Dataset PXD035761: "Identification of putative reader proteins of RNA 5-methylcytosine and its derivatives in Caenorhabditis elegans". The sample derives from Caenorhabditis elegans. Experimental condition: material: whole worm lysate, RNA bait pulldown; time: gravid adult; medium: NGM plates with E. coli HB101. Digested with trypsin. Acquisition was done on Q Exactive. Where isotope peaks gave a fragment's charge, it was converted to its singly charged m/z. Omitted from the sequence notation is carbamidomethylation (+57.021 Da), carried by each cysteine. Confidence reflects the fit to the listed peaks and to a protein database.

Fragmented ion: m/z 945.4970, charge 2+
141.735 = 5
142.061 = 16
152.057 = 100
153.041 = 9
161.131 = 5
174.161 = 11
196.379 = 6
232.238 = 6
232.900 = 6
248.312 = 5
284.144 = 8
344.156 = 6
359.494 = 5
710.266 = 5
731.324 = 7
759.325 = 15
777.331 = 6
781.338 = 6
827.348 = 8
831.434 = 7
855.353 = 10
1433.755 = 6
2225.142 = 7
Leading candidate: AQGSLYKFPGDLRYFK, 60%
Peaks accounted for: 344.16 [b4]; 1433.76 [b13]